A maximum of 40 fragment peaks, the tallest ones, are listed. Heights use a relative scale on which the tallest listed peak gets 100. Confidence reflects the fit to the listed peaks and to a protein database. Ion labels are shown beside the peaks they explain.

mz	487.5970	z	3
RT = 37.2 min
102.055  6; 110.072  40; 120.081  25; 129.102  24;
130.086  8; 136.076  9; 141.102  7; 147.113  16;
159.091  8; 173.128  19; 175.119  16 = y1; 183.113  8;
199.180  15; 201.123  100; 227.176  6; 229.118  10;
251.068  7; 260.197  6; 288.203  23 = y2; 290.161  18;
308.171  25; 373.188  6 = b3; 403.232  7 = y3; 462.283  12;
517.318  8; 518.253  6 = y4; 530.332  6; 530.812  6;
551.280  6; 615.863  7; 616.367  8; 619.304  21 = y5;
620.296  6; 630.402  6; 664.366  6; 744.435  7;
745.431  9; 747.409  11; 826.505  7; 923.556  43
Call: IC(cam)VVVGTITDDLR
Conf.: 0.90
Modifications: carbamidomethylation on C2
Calculated mass: 1459.7705 Da
Mass error: -0.9 ppm
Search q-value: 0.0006
Precursor neutral mass: 1459.769 Da
Residues whose order the peaks leave open: I1-V3, V4-I8

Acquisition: The sample originates from Pocillopora acuta. Recorded for this sample: material: whole larvae (pool of 10); time: stage 4 settler. The proteins were cleaved with trypsin. Instrument: Q Exactive HF; fragmentation: HCD.